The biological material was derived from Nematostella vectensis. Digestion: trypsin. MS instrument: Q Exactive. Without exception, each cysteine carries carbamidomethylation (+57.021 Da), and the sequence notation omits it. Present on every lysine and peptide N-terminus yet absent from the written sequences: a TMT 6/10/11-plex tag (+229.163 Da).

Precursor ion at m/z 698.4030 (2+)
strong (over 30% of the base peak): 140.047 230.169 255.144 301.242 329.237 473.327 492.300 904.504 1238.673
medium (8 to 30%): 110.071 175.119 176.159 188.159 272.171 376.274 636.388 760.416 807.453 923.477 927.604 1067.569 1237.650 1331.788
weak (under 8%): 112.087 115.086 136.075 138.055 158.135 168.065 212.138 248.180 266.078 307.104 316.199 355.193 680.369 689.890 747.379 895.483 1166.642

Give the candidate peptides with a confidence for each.
VYPGNYPK (very strong)

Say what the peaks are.
y1 = 376.274 | y2 = 473.327 | y3 = 636.388 | y5 = 807.453 | y6 = 904.504 | y7 = 1067.569 | b1 = 329.237 | b2 = 492.300 | b5 = 760.416 | b6 = 923.477 | a1 = 301.242 | a6 = 895.483 | precursor-NH3++ = 689.890 | imm(Y) = 136.075 | tag ion = 230.169

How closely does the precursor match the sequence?
-3.5 ppm, based on a calculated m/z of 698.4055.

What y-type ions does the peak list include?
y1, y2, y3, y5, y6 and y7.